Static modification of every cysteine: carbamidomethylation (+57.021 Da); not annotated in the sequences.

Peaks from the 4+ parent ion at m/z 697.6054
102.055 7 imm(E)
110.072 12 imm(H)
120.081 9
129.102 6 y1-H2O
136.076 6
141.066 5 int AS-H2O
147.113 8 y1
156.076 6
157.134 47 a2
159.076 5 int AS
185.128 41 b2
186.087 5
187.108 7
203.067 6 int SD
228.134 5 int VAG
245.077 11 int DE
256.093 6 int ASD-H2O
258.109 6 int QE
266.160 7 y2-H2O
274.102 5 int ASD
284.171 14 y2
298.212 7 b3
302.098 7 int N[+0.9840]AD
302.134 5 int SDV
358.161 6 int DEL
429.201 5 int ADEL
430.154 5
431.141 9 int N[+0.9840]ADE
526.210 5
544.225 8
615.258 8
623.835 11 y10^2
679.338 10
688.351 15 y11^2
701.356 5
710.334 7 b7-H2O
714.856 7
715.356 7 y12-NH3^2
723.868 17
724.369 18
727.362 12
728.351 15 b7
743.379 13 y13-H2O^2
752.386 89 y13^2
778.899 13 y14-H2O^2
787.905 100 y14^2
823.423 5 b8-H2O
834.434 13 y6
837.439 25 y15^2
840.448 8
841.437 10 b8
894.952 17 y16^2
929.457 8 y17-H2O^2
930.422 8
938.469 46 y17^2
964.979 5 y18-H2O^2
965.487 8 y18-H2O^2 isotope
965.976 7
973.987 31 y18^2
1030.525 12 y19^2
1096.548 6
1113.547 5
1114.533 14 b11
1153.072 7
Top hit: ALIN[+0.9840]ADELASDVAGAEALLDRHQEHK [70%] / ALINADELASDVAGAEALLDRHQEHK picked at isotope +1 [25%]
The 1 Da shift has two readings: isotope or deamidation.
Organism: Homo sapiens | Neutral mass: 2786.392 Da

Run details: Sample from Homo sapiens. The sample: method: Q Exactive, LC-MS/MS. Digest: trypsin. The experiment used HCD for fragmentation.